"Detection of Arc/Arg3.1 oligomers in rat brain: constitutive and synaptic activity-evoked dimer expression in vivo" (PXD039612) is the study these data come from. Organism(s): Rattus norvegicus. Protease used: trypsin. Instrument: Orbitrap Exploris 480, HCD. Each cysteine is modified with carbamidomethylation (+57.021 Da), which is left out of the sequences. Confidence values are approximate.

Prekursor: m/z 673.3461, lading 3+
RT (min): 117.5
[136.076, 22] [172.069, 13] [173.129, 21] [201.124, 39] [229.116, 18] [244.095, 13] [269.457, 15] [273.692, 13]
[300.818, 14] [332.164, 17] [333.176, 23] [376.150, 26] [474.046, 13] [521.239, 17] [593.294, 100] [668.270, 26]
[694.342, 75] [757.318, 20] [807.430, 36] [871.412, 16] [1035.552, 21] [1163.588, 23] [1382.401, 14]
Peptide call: EVYFM(ox)AIIDILTPYDAK
Confidence: probable, 90%
Other possibilities: none
Formula: C95H144N18O28S | Bond coverage: 7 of 16 | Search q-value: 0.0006 | Source protein: Phosphatidylinositol 5-phosphate 4-kinase type-2 beta (Pip4k2b, O88377) | Precursor neutral mass: 2017.016 Da
Interpreted peaks: Y immonium at 136.076 | a2 at 201.124 | b2 at 229.116 | M(ox)AI internal at 332.164 | y3 at 333.176 | PYD internal at 376.150 | b4-H2O at 521.239 | y5 at 593.294 | b5-H2O at 668.270 | y6 at 694.342 | b6 at 757.318 | y7 at 807.430 | y9 at 1035.552